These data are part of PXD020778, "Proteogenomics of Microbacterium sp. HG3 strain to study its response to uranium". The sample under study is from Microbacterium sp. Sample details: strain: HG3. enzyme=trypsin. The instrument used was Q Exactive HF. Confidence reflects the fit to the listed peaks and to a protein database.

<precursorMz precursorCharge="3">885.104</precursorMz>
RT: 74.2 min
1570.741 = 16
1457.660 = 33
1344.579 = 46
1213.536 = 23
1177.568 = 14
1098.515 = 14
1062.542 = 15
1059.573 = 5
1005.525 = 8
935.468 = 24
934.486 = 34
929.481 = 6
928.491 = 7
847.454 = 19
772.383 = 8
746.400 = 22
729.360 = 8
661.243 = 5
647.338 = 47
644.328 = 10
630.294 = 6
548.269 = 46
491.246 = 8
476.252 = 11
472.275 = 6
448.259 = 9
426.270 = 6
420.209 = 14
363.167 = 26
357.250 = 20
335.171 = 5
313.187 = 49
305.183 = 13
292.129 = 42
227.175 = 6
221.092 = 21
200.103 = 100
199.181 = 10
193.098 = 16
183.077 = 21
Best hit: GYAAIGNVSIIGSSGEDGASTVVGADSAK - 99%
Intensity explained: 52%; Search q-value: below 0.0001; Precursor neutral mass: 2652.290 Da; Residues whose order the peaks leave open: G1-Y2, G6-I11, G12-E16, S27-K29
Fragment ions: 305.18 -> y3; 420.21 -> y4; 491.25 -> y5; 548.27 -> y6; 647.34 -> y7; 746.40 -> y8; 847.45 -> y9; 934.49 -> y10; 1005.53 -> y11; 1062.54 -> y12; 1177.57 -> y13; 221.09 -> b2; 292.13 -> b3; 363.17 -> b4; 476.25 -> b5; 1059.57 -> b11; 630.29 -> b7-NH3; 729.36 -> b8-NH3; 928.49 -> b10-H2O; 929.48 -> b10-NH3; 193.10 -> a2; 335.17 -> a4; 448.26 -> a5; 199.18 -> II-CO internal; 227.18 -> II internal
Likely interfering peptide: AQIIMDYYQGDDPLK (2+), giving 200.10 -> b2; 313.19 -> b3; 357.25 -> y3; 426.27 -> b4; 472.28 -> y4; 644.33 -> y6; 772.38 -> y7; 1098.52 -> y9; 1213.54 -> y10; 1344.58 -> y11; 1457.66 -> y12; 1570.74 -> y13